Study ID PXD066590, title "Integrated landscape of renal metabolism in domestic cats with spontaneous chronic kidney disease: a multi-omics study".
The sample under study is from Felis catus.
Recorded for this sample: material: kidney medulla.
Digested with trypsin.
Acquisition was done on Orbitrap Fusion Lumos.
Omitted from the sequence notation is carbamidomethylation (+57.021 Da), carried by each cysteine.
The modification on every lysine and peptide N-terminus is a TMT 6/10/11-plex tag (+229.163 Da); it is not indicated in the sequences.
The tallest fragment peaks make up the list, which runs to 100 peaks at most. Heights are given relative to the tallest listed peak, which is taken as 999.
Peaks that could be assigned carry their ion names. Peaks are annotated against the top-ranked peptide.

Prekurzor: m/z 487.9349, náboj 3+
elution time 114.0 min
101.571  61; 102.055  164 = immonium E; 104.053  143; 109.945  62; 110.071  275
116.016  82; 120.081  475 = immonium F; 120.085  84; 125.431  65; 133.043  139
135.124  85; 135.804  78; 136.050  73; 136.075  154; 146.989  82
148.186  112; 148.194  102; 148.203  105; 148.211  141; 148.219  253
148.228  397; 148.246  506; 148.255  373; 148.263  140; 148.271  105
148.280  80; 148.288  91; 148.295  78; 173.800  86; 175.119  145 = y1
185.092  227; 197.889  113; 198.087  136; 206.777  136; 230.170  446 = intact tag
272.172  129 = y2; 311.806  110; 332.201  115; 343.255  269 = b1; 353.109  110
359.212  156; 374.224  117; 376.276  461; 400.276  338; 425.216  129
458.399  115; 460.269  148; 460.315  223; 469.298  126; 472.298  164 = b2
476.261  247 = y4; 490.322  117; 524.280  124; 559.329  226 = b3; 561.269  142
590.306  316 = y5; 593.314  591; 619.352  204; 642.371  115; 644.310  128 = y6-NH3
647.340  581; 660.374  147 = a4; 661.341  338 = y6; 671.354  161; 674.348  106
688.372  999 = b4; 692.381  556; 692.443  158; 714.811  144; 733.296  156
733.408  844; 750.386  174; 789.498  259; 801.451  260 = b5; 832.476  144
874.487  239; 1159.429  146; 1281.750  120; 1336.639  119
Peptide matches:
1. LESELANFGPR (confidence 0.99)
Elemental formula: C62[13C]4H105N16[15N]O20
Theoretical neutral mass: 1460.7826 Da
Share of listed intensity explained: 27%
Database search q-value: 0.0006
Protein: Structural maintenance of chromosomes protein (SMC1A, A0ABI7W7H7)
Position in protein: 765-775
Neutral mass: 1460.783 Da